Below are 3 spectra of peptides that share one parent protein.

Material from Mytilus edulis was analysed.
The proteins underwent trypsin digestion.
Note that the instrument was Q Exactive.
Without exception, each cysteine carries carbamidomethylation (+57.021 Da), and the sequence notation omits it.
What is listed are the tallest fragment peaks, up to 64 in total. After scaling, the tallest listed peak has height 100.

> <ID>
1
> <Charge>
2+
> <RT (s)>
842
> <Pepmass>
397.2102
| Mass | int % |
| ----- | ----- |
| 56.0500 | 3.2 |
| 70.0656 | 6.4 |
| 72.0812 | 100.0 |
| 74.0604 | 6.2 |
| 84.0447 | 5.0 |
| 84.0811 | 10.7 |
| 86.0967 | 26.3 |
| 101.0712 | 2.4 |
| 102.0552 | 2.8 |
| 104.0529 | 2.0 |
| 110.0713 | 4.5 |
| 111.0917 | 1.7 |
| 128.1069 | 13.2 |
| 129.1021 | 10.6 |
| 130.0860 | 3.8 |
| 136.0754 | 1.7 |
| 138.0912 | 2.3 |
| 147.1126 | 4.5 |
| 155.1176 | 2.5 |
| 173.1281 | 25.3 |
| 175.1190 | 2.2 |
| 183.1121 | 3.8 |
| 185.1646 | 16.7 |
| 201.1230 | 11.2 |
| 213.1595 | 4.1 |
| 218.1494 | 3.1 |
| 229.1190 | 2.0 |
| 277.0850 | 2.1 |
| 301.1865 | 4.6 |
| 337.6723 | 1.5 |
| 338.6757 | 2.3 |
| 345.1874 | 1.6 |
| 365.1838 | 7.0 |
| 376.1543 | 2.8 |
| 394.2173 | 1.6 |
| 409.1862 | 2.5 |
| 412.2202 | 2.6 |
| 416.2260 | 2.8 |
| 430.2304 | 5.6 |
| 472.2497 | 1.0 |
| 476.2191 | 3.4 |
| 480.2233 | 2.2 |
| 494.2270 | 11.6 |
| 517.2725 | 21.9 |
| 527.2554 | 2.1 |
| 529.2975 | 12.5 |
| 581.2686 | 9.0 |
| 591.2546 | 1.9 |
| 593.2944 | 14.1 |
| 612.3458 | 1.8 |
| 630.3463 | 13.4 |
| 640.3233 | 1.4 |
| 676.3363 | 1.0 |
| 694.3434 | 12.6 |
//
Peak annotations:
y1 +K	147.1126
y2 +A	218.1494
y3 +M(ox)	365.1838
y4 +E	494.2270
y5 +V	593.2944
y6 +T	694.3434
b2 +VT	201.1230
y1-H2O	129.1021
y1-NH3	130.0860
y3-CH4SO	301.1865
y4-CH4SO	430.2304
y4-H2O	476.2191
y5-CH4SO	529.2975
y6-CH4SO	630.3463
y6-H2O	676.3363
b2-H2O	183.1121
a2	173.1281
int(VE)	229.1190
int(EM(ox))	277.0850
int(VEM(ox))	376.1543
immonium V	72.0812
immonium T	74.0604
immonium E-H2O	84.0447
immonium K-NH3	84.0811
immonium E	102.0552
immonium M	104.0529
Best candidate: VTVEM(ox)AK [99%]

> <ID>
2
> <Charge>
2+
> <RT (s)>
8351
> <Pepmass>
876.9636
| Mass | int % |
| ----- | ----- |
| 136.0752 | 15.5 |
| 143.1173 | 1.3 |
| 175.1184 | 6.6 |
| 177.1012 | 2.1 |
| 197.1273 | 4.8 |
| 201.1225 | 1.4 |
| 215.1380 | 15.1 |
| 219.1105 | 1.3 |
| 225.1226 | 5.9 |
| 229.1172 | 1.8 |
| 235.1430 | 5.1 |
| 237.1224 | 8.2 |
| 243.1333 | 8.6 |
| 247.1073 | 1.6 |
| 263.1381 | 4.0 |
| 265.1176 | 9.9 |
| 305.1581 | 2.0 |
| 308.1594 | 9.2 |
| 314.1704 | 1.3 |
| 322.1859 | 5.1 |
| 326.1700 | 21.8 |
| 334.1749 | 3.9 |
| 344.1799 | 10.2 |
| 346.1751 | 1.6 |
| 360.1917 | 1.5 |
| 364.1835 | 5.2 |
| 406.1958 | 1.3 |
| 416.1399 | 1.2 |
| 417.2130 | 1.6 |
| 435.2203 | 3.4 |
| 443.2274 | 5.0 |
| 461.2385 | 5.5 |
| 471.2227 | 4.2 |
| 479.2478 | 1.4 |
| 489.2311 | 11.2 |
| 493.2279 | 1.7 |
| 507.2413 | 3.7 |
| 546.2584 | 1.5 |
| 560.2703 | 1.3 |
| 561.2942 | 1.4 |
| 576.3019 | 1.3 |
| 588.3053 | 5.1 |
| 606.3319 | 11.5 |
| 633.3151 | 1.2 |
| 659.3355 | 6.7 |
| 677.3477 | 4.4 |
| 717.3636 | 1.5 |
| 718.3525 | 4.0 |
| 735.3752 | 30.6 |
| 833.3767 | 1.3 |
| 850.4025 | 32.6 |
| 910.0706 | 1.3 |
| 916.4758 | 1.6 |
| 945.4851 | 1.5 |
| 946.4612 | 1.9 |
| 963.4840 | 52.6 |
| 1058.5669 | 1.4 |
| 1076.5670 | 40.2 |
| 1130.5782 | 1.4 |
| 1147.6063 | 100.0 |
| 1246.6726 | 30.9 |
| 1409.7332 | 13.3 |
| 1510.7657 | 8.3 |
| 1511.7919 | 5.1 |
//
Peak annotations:
y1 +R	175.1184
y2 +F	322.1859
y5 +NGI	606.3319
y6 +E	735.3752
y7 +D	850.4025
y8 +I	963.4840
y9 +I	1076.5670
y11 +VA	1246.6726
y12 +Y	1409.7332
b2 +EL	243.1333
b3 +T	344.1799
b4 +Y	507.2413
b6 +VA	677.3477
y2-NH3	305.1581
y6-H2O	717.3636
y6-NH3	718.3525
y7-NH3	833.3767
y8-NH3	946.4612
y9-H2O	1058.5669
y10-NH3	1130.5782
b2-H2O	225.1226
b3-H2O	326.1700
b4-H2O	489.2311
b5-H2O	588.3053
b6-H2O	659.3355
a2	215.1380
a4	479.2478
int(ID-CO)	201.1225
int(ID)	229.1172
int(YV-CO)	235.1430
int(TY-CO)	237.1224
int(TY-H2O)	247.1073
int(YV)	263.1381
int(TY)	265.1176
int(YVA)	334.1749
int(TYV-H2O)	346.1751
int(TYV)	364.1835
int(DENG)	416.1399
int(TYVA)	435.2203
immonium Y	136.0752
Best candidate: ELTYVAIIDENGIFR [99%]

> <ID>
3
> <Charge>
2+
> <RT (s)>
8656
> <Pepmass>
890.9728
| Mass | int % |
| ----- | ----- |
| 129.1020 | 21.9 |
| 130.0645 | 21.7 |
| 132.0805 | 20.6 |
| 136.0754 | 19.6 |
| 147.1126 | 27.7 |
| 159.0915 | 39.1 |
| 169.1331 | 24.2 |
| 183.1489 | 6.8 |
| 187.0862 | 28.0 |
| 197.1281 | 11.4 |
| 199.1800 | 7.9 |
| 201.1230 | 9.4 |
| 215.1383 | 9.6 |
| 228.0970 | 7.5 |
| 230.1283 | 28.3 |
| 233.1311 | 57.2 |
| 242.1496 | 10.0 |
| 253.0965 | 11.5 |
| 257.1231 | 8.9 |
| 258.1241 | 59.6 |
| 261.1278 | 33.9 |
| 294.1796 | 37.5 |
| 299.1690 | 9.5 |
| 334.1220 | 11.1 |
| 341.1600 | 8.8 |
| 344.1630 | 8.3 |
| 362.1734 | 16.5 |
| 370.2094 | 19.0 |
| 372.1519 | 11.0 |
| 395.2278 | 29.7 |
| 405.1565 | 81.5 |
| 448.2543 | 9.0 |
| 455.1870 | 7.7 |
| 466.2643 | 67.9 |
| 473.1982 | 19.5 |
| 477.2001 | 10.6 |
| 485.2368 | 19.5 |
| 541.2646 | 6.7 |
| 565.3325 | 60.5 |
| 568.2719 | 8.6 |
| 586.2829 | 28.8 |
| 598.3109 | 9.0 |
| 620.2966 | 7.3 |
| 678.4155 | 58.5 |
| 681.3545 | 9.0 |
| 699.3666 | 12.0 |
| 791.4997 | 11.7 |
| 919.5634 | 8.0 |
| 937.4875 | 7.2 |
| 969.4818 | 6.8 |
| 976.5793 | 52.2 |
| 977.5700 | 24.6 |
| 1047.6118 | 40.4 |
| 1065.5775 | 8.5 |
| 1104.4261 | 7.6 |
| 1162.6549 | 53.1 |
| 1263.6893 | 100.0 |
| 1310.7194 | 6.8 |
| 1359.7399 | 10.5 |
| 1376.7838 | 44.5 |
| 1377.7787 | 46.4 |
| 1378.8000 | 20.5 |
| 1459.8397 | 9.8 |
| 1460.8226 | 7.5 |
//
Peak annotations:
y1 +K	147.1126
y2 +F	294.1796
y3 +T	395.2278
y4 +A	466.2643
y5 +V	565.3325
y6 +I	678.4155
y7 +I	791.4997
y8 +Q	919.5634
y9 +G	976.5793
y10 +A	1047.6118
y11 +D	1162.6549
y12 +T	1263.6893
y13 +I	1376.7838
b2 +AW	258.1241
b3 +M(ox)	405.1565
y1-H2O	129.1020
y4-H2O	448.2543
y13-NH3	1359.7399
b3-CH4SO	341.1600
a2	230.1283
int(IT-H2O)	197.1281
int(IT)	215.1383
int(M(ox)I-CO)	233.1311
int(QI)	242.1496
int(AGQ)	257.1231
int(M(ox)I)	261.1278
int(GQI)	299.1690
int(WM(ox))	334.1220
int(M(ox)IT-H2O)	344.1630
int(M(ox)IT)	362.1734
int(AGQI)	370.2094
int(DAGQ)	372.1519
int(M(ox)ITD)	477.2001
immonium W	159.0915
y13 isotope	1377.7787
Best candidate: AWM(ox)ITDAGQIIVATFK [99%]

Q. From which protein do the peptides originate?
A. Uncharacterized protein (MEDL_53270, A0A8S3UF80).

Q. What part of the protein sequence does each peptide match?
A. VTVEMAK (381-387), ELTYVAIIDENGIFR (391-405), AWMITDAGQIIVATFK (430-445).

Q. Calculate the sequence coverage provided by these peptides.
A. 8% of the protein: 38 of 458 residues.